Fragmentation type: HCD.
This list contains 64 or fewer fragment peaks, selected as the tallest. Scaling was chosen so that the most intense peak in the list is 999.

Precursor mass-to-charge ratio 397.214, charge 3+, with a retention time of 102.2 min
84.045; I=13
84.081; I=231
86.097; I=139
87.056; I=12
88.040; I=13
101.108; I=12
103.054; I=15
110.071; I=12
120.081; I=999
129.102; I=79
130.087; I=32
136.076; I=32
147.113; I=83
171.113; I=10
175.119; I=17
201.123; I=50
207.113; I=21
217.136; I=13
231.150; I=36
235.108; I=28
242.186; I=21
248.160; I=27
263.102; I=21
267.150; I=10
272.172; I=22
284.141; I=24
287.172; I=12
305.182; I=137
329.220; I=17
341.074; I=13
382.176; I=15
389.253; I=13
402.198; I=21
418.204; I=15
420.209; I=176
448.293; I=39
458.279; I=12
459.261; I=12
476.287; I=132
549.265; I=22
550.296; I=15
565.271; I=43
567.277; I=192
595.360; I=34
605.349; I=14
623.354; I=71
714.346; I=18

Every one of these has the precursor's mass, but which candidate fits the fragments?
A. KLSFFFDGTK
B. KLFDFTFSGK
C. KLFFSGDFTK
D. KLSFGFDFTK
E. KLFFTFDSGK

KLSFFFDGTK, choice A.

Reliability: 0.99
Annotated peaks: 84.08 -> Imm-K-NH3 | 86.10 -> Imm-L/I | 88.04 -> Imm-D | 101.11 -> a1 | 120.08 -> Imm-F | 129.10 -> y1-H2O | 130.09 -> y1-NH3 | 147.11 -> y1 | 201.12 -> int LS | 207.11 -> int SF-CO | 235.11 -> int SF | 242.19 -> b2 | 248.16 -> y2 | 263.10 -> int FD | 284.14 -> y5 2+ | 287.17 -> y3-H2O | 305.18 -> y3 | 329.22 -> b3 | 382.18 -> int SFF | 402.20 -> y4-H2O | 420.21 -> y4 | 448.29 -> a4 | 458.28 -> b4-H2O | 459.26 -> b4-NH3 | 476.29 -> b4 | 549.27 -> y5-H2O | 567.28 -> y5 | 595.36 -> a5 | 605.35 -> b5-H2O | 623.35 -> b5 | 714.35 -> y6